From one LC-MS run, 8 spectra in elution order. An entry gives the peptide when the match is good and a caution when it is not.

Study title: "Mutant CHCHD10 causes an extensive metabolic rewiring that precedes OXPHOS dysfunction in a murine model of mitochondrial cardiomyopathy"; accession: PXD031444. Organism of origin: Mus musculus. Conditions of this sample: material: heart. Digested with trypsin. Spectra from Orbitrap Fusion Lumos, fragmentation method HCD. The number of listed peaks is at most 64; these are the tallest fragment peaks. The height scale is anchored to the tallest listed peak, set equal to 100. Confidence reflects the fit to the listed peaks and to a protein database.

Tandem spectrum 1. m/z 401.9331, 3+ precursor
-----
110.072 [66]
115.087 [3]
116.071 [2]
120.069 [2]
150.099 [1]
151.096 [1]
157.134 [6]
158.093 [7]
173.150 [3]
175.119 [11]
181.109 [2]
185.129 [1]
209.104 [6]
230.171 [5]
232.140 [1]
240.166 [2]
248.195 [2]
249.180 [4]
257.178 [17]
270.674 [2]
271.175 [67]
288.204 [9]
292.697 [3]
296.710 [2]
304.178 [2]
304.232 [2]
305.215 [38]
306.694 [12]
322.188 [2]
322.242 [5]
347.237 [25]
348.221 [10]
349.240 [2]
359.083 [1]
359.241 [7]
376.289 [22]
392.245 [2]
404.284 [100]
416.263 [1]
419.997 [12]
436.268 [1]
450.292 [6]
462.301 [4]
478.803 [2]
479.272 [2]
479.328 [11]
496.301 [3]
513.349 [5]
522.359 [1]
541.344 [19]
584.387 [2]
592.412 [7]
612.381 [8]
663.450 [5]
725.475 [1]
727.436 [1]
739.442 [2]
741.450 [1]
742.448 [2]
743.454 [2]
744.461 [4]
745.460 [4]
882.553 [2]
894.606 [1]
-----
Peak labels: none made
Best hit: none found

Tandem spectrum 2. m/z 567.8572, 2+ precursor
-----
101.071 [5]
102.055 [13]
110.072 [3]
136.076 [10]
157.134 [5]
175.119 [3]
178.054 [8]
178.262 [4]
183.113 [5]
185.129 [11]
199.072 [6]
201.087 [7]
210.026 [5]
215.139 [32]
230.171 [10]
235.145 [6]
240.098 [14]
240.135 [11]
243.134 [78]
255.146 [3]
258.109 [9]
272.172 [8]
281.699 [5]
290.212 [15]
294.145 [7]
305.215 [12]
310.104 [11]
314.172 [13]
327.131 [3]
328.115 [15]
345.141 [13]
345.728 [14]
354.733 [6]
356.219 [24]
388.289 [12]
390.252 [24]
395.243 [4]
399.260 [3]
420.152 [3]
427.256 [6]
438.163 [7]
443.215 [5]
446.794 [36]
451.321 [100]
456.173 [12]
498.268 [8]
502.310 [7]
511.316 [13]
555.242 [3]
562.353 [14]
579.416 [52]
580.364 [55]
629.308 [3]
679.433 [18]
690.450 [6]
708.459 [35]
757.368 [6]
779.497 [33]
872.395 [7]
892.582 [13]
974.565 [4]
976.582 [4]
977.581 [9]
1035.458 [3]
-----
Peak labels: 201.087 = b2 | 305.215 = tag ion | 314.172 = b3 | 345.728 = y4-H2O++ | 354.733 = y4++ | 399.260 = a4 | 427.256 = b4 | 451.321 = y1 | 690.450 = y4-H2O | 708.459 = y4
Best hit: (+42.01)-GTLLSVAK(+304.21) (doubtful, 30%)

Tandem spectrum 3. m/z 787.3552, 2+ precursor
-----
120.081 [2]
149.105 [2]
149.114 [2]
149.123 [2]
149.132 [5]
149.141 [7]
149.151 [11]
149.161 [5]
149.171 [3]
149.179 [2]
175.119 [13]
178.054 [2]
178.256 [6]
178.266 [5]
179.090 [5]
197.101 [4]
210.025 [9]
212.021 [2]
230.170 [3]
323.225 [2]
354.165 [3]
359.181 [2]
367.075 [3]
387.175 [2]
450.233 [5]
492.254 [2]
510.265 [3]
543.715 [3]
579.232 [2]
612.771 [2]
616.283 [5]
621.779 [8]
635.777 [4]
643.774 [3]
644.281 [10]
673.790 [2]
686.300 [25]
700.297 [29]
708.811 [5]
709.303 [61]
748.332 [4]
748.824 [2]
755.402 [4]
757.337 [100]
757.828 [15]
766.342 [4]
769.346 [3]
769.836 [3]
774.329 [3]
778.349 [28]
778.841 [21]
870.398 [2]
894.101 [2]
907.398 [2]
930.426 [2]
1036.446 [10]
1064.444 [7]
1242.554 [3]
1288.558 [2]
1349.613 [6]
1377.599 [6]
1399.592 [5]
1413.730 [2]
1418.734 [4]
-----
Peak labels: none made
Best hit: none found

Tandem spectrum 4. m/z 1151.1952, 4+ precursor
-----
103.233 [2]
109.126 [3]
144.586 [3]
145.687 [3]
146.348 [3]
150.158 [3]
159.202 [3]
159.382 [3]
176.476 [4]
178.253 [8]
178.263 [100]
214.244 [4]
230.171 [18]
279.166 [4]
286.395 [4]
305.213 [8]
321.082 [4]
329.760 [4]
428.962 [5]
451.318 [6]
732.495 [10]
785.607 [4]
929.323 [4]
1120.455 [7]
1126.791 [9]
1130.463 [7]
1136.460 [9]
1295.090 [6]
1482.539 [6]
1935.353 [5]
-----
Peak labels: none made
Best hit: not identified

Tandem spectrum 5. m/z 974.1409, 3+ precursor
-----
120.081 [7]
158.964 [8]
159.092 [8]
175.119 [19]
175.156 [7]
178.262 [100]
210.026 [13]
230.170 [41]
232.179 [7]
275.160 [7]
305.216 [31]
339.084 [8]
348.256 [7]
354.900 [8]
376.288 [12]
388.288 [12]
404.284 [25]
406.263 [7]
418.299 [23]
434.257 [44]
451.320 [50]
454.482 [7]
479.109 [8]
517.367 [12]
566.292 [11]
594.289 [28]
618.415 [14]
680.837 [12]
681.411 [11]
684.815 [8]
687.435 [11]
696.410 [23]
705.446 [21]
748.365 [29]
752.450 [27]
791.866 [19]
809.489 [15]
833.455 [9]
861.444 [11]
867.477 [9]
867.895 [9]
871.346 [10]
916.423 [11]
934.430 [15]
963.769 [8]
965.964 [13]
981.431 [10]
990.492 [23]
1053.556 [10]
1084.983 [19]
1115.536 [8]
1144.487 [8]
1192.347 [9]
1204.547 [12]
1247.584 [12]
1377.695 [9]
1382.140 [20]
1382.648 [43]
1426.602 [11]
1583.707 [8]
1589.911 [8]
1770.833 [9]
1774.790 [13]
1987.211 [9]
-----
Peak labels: none made
Best hit: none found

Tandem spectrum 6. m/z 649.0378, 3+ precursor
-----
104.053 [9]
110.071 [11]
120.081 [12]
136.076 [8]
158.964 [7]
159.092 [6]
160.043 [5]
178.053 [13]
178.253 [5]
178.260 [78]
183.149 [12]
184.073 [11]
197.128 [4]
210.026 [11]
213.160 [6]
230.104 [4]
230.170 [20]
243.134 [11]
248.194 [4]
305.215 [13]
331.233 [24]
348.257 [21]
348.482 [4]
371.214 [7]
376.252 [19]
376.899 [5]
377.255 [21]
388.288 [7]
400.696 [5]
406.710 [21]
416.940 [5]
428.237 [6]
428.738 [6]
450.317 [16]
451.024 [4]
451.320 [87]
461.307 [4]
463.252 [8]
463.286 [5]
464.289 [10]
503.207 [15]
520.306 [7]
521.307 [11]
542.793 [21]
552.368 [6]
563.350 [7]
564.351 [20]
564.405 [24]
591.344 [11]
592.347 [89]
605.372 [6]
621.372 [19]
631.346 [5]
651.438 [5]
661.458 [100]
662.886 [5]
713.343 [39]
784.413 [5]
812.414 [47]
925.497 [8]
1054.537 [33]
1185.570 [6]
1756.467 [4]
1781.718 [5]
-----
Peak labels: none made
Best hit: not identified

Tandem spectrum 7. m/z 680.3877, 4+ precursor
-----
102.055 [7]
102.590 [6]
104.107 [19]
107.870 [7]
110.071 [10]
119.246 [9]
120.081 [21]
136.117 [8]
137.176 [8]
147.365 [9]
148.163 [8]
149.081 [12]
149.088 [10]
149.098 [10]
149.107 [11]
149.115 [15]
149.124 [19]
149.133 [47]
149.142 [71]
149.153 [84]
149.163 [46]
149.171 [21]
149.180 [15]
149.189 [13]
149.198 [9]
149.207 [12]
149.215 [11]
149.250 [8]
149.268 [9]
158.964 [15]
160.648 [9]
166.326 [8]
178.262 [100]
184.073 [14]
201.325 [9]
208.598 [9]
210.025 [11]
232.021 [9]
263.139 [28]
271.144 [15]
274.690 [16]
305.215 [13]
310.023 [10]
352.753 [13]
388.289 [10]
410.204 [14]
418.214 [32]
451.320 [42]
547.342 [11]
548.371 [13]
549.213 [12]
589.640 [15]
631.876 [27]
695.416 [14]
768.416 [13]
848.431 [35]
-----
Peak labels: none made
Best hit: no confident match

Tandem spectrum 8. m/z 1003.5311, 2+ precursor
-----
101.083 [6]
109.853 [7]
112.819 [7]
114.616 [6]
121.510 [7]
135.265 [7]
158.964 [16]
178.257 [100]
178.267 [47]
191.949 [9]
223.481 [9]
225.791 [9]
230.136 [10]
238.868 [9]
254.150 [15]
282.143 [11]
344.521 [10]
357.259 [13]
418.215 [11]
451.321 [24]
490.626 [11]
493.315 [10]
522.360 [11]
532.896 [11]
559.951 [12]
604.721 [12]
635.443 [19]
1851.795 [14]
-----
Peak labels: none made
Best hit: not identified